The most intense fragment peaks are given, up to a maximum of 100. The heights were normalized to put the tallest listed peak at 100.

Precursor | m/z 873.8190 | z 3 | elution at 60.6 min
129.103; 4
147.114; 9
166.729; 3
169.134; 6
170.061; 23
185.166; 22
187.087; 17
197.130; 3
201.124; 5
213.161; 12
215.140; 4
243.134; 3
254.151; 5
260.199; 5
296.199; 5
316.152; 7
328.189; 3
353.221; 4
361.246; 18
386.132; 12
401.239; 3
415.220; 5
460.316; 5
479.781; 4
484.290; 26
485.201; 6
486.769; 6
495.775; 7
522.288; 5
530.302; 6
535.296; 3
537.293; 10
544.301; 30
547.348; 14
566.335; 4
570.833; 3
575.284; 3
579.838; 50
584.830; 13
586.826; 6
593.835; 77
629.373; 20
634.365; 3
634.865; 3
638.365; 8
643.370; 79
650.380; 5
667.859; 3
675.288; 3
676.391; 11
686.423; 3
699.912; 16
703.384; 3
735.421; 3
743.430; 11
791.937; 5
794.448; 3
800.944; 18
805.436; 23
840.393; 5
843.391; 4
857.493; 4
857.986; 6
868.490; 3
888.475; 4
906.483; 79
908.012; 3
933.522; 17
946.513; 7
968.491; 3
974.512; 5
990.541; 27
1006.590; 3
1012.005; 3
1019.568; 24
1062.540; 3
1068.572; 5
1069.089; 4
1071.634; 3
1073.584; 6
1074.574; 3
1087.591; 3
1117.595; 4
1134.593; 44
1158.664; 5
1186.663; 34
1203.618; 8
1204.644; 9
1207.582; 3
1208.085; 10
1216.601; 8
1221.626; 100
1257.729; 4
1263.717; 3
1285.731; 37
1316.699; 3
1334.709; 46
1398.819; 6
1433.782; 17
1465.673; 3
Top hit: VLDRPGPPTGPVVISDITEESVTLK
Assignment confidence: 99%
PTMs: none
Chemical formula: C116H195N29O39
Calculated mass: 2618.4167 Da
Bonds covered: 21 of 24
Source protein: Titin (TTN, Q8WZ42)
Organism: Homo sapiens
Observed mass: 2618.435 Da
Order not fixed by the main ion series: V1-L2, P5-G6, P8-T9
Annotation: 147.114 (y1 +K) | 260.199 (y2 +L) | 361.246 (y3 +T) | 460.316 (y4 +V) | 547.348 (y5 +S) | 676.391 (y6 +E) | 805.436 (y7 +E) | 906.483 (y8 +T) | 1019.568 (y9 +I) | 1134.593 (y10 +D) | 1221.626 (y11 +S) | 1334.709 (y12 +I) | 667.859 (y12^2) | 1433.782 (y13 +V) | 1068.572 (y21^2) | 213.161 (b2 +VL) | 328.189 (b3 +D) | 484.290 (b4 +R) | 638.365 (b6 +PG) | 735.421 (b7 +P) | 933.522 (b9 +PT) | 990.541 (b10 +G) | 495.775 (b10^2) | 1087.591 (b11 +P) | 544.301 (b11^2) | 1186.663 (b12 +V) | 593.835 (b12^2) | 1285.731 (b13 +V) | 643.370 (b13^2) | 1398.819 (b14 +I) | 699.912 (b14^2) | 743.430 (b15^2 +S) | 800.944 (b16^2 +D) | 908.012 (b18^2 +IT) | 129.103 (y1-18) | 888.475 (y8-18) | 1203.618 (y11-18) | 1316.699 (y12-18) | 486.769 (b10-18^2) | 535.296 (b11-18^2) | 584.830 (b12-18^2) | 634.365 (b13-18^2) | 791.937 (b16-18^2) | 185.166 (a2) | 1158.664 (a12) | 169.134 (int PV-28) | 197.130 (int PV) | 201.124 (int IS) | 215.140 (int IT) | 254.151 (int GPV) | 296.199 (int PVV) | 316.152 (int ISD) | 353.221 (int GPVV) | 401.239 (int SVTL) | 415.220 (int VISD) | 634.865 (b13-18^2 13C)

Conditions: Species of origin: Homo sapiens. Sample conditions: clinical group: histologically normal; time: adult; material: heart; extract: basic reversed-phase peptide fractionation; method: basic reversed-phase fractionation, LTQ Orbitrap Velos; fraction: 24. Fragmentation method: HCD.